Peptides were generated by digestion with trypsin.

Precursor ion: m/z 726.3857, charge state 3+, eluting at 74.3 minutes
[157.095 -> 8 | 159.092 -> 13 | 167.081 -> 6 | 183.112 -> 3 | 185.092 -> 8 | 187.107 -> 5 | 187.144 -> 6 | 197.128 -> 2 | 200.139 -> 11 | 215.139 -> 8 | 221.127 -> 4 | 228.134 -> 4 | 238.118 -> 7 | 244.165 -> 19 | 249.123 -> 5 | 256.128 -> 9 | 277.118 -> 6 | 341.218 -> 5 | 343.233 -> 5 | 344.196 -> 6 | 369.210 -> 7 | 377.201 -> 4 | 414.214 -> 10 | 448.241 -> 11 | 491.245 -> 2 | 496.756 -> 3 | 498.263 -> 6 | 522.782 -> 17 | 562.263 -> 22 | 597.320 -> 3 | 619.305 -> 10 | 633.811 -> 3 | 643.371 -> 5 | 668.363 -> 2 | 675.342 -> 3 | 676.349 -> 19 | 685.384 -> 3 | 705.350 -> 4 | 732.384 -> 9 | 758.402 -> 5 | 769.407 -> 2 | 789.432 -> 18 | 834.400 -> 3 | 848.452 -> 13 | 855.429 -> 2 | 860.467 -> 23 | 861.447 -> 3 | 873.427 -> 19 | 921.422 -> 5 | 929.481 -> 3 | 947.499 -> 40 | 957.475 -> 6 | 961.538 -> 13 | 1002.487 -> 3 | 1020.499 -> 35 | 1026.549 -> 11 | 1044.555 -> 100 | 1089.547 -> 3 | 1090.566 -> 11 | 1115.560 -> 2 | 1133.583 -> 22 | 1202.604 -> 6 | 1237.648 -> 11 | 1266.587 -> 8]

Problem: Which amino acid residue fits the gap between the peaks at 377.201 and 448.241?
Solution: Gap 71.040: alanine (A), residue mass 71.037.

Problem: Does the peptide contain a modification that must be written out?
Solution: The answer is no.

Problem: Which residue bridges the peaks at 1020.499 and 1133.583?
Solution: The gap is 113.084, which matches leucine or isoleucine (L/I), residue mass 113.084.

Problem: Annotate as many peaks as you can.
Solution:
y3 +TEK	377.201
y4 +A	448.241
y6 +ID	676.349
y7 +L	789.432
y8 +A	860.467
y9 +S	947.499
y10 +P	1044.555
y10^2+	522.782
b2 +VS	187.107
b6	643.371
b7 +D	758.402
b8 +D	873.427
b9 +F	1020.499
b10 +L	1133.583
y9-18	929.481
y10-18	1026.549
b3-18	256.128
b8-18	855.429
b9-18	1002.487
b10-18	1115.560
PS-18 internal	167.081
PS internal	185.092
LPSA internal	369.210
PSALID internal	597.320

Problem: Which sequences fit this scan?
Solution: VSSQKLDDFLPSALIDATEK
Chance of being right: 0.99
Probable co-eluting peptide: ITFELYNDIVPK (2+, m/z 726.39): b2 215.139, y2 244.165, y3 343.233, b4 491.245, y6 685.384, y7 848.452, y8 961.538, y10 1237.648